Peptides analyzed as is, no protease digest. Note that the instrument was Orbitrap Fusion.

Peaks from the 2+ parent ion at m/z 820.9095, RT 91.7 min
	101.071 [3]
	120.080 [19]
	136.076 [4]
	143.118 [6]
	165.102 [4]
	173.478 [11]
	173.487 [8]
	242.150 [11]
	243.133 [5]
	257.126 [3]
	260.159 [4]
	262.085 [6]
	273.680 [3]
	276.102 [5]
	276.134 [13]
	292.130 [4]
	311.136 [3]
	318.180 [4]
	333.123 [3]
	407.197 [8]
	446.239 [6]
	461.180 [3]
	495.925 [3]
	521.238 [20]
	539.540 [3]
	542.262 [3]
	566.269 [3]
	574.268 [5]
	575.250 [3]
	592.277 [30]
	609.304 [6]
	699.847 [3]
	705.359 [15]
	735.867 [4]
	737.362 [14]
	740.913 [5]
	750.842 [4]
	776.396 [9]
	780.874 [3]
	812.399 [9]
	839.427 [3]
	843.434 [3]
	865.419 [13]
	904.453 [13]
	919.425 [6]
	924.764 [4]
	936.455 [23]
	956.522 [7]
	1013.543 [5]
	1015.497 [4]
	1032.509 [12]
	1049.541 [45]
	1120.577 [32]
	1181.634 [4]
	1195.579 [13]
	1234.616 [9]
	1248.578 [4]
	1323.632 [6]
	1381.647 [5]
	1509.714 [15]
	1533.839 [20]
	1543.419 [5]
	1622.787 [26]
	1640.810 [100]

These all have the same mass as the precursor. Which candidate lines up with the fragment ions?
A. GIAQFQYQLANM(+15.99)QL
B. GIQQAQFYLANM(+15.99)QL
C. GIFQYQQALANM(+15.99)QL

Candidate C: GIFQYQQALANM(+15.99)QL. Compare the matched b and y ions: 12 for A, 12 for B and 21 for C.

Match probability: 99%
Assignments: 260.159 is y2, 407.197 is y3, 521.238 is y4, 592.277 is y5, 705.359 is y6, 776.396 is y7, 904.453 is y8, 1032.509 is y9, 1195.579 is y10, 1323.632 is y11, 318.180 is b3, 446.239 is b4, 609.304 is b5, 737.362 is b6, 865.419 is b7, 936.455 is b8, 1049.541 is b9, 1120.577 is b10, 1234.616 is b11, 1381.647 is b12, 1509.714 is b13, 242.150 is y2-H2O, 243.133 is y2-NH3, 575.250 is y5-NH3, 1015.497 is y9-NH3, 919.425 is b8-NH3, 143.118 is a2, 812.399 is parent-NH3 2+, 1640.810 is parent, 257.126 is internal QQ, 262.085 is internal NM(+15.99), 276.102 is internal M(+15.99)Q, 276.134 is internal FQ, 292.130 is internal QY, 333.123 is internal ANM(+15.99), 461.180 is internal ANM(+15.99)Q, 101.071 is imm Q, 120.080 is imm F, 136.076 is imm Y